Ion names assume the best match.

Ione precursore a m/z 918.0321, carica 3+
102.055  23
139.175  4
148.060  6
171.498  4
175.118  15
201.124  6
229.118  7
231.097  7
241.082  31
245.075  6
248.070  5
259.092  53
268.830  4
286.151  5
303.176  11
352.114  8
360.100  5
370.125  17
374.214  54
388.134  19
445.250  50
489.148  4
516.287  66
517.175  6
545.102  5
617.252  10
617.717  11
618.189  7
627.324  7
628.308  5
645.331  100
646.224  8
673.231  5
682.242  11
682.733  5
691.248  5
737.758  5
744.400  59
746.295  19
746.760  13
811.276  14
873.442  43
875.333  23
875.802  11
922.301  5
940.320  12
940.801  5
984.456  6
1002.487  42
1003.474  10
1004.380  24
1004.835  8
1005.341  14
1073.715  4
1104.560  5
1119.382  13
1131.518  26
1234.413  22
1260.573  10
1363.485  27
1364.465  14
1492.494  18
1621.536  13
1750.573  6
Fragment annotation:
645.331	y6
516.287	y5
744.400	y7
374.214	y3
259.092	int. EE
445.250	y4
873.442	y8
1002.487	y9
241.082	int. EE-18
1363.485	b11
1131.518	y10
1004.380	b8
875.333	b7
102.055	E immonium
1234.413	b10
388.134	int. EEE
746.295	b6
1492.494	b12
370.125	int. EEE-18
175.118	y1
811.276	b13^2
1005.341	b16^2 M+1
1621.536	b13
746.760	b12^2
940.320	b15^2
303.176	y2
875.802	b14^2
617.717	b10^2
682.242	b11^2
617.252	b5
1260.573	y11
1004.835	b16^2
231.097	int. EE-28
627.324	y6-18
229.118	int. EV
1750.573	b14
517.175	int. EEEE
245.075	int. ED
201.124	int. EV-28
984.456	y9-18
286.151	y2-17
360.100	int. EDD
628.308	y6-17
737.758	b12-18^2
673.231	b11-18^2
489.148	int. EEDD
Candidates:
- SDREEEEEDDEEEEEEVEAAAQR, 99%
Chemical formula: C106H162N30O56; Precursor mass error: -0.2 ppm; Explained intensity: 89%; Cleavages seen: 17 of 22; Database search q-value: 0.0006; Taxon: Homo sapiens; Precursor neutral mass: 2751.074 Da

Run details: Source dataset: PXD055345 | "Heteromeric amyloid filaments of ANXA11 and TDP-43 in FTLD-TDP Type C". Source organism: Homo sapiens. Sarkosyl-insoluble filaments were extracted from cortex of individuals with FTLD-TDP Type C and analysed by chymotryptic peptide mass spectrometry. The aim was to identify the proteins that make up the filaments, including ANXA11 together with TDP-43. Runs are STAGE-tip peptide fractions from two individuals. Conditions of this sample: material: prefrontal cortex, sarkosyl-insoluble filament extract; clinical group: FTLD-TDP type C; extract: sarkosyl-insoluble, chymotrypsin digest; fraction: 5. Protease used: chymotrypsin. Instrument used: Q Exactive Plus. Fragmentation used: HCD.